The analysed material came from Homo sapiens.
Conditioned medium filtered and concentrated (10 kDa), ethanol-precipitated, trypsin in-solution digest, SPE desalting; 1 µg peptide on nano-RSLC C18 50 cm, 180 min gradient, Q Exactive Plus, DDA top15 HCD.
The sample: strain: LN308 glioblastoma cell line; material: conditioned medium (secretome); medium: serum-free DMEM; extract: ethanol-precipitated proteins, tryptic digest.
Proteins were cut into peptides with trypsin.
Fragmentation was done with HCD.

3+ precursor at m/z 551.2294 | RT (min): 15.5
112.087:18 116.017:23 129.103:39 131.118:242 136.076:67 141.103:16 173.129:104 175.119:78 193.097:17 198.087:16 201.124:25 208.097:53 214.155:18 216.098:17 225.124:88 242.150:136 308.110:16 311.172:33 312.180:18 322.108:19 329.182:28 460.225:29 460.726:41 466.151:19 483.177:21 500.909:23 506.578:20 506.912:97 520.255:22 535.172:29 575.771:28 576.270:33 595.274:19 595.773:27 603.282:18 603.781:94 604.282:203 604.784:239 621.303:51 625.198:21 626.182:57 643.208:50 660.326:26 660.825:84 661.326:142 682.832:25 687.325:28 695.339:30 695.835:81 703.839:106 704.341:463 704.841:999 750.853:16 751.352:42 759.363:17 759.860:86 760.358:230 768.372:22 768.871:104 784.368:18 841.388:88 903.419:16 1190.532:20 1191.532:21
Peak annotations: 129.103 (y1-H2O) | 136.076 (Y immonium) | 322.108 (b4++) | 466.151 (b3-NH3) | 483.177 (b3) | 520.255 (y4) | 604.282 (y5-NH3) | 621.303 (y5) | 625.198 (b4-H2O) | 626.182 (b4-NH3) | 643.208 (b4) | 784.368 (y6) | 841.388 (y7)
Potential peptides:
- (+57.02)-QHC(+57.02)C(+57.02)PAGYTC(+57.02)NVK (prob. 25%)
- QH(+57.02)C(+57.02)C(+57.02)PAGYTC(+57.02)NVK (prob. 15%)
Precursor neutral mass: 1650.666 Da